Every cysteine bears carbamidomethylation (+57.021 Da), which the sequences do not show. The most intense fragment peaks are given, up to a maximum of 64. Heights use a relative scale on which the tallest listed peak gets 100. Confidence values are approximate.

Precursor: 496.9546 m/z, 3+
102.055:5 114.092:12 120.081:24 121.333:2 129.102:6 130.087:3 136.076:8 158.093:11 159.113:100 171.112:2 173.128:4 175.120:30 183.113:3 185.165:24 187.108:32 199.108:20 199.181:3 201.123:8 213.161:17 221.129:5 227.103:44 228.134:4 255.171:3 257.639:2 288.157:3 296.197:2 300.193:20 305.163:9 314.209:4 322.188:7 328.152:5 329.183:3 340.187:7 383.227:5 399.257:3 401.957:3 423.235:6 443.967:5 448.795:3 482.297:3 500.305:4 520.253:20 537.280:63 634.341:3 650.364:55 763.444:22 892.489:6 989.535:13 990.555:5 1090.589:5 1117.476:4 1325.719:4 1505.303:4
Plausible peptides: {"SVIVTPEILNTFR": "99%"}
Modifications: none
Chemical formula: C68H113N17O20
Calculated monoisotopic mass: 1487.8348 Da
Bond coverage: 11 of 12
Protein match: Acetate kinase (ackA, A0AA87TG05)
Order not shown by the fragments: S1-V2
Fragment matches:
ion	m/z
y1	175.120
y2	322.188
y3	423.235
y4	537.280
y5	650.364
y6	763.444
y7	892.489
y8	989.535
y9	1090.589
b2	187.108
b3	300.193
b4	399.257
b5	500.305
y1-NH3	158.093
y2-NH3	305.163
y4-NH3	520.253
b5-H2O	482.297
a2	159.113
TP-CO internal	171.112
VT-CO internal	173.128
VT-H2O internal	183.113
VI-CO internal	185.165
TP internal	199.108
VT internal	201.123
VI internal	213.161
PE internal	227.103
LN internal	228.134
IVT-H2O internal	296.197
IVT internal	314.209
TPE internal	328.152
LNT internal	329.183
PEI internal	340.187
imm(E)	102.055
imm(F)	120.081

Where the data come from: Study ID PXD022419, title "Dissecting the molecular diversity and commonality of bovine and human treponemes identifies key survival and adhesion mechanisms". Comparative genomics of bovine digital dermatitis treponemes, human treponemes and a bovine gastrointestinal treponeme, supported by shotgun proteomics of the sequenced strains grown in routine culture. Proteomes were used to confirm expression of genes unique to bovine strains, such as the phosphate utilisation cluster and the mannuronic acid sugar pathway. Conditions of this sample: material: cell pellet. Digestion was done with trypsin. Run on Q Exactive.